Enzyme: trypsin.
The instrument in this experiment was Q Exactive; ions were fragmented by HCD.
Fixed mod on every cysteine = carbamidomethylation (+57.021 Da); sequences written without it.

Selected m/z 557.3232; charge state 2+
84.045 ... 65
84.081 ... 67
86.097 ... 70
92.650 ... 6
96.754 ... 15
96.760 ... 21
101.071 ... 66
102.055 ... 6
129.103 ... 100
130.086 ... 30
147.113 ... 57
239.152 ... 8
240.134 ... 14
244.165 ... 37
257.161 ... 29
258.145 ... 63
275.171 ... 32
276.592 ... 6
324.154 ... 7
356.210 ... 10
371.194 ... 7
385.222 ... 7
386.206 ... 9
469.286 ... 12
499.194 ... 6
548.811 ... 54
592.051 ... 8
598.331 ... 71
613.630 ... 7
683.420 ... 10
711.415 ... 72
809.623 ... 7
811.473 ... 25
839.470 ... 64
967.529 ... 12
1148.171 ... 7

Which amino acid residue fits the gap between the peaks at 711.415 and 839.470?
The difference is 128.055, which corresponds to glutamine (Q), residue mass 128.059.

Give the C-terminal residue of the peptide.
K, lysine.

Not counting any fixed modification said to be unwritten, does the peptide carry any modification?
No reportable modification.

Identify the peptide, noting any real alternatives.
  RALQELQQK - very strong, 98%

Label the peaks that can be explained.
129.103 is y1-H2O; 711.415 is b6; 598.331 is b5; 86.097 is Imm-L/I; 84.081 is Imm-K-NH3; 101.071 is Imm-Q; 84.045 is Imm-E-H2O; 839.470 is b7; 258.145 is y2-NH3; 147.113 is y1; 548.811 is p-NH3++; 275.171 is y2; 130.086 is y1-NH3; 257.161 is y2-H2O; 811.473 is a7; 967.529 is b8; 469.286 is b4; 683.420 is a6; 356.210 is b6++; 386.206 is y3-NH3; 385.222 is y3-H2O; 371.194 is int(LQE); 102.055 is Imm-E